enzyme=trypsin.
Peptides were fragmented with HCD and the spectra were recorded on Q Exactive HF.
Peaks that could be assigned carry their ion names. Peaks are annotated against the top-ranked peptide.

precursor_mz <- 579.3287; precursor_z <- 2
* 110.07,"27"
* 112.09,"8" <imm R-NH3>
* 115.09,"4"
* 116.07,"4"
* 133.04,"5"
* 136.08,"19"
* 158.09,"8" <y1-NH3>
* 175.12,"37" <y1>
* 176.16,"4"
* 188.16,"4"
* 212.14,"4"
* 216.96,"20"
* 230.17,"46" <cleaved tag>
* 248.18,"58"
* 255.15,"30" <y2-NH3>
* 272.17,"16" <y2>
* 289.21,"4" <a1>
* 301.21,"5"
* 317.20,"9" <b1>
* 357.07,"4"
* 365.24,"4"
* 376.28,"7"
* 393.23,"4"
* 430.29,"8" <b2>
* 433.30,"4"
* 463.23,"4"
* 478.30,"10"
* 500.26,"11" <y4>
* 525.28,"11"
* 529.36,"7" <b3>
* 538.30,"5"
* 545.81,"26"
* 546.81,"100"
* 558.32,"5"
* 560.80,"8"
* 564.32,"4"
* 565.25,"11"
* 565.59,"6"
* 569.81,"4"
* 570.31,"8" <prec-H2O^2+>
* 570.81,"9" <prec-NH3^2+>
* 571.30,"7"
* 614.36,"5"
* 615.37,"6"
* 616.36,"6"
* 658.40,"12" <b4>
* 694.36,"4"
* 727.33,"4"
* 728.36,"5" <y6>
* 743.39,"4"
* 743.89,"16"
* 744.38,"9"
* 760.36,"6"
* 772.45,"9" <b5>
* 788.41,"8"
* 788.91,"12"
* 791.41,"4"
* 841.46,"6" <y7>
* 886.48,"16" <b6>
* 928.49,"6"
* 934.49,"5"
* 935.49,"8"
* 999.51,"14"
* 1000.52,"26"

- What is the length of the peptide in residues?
  Residues: 8.

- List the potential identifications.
  1) (+229.16)-SLVENNPR (confidence 0.99)

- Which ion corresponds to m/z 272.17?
  What appears at m/z 272.17 is y2, namely the last 2 residues (PR), charge 1+.

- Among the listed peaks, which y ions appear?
  y1, y2, y4, y6 and y7.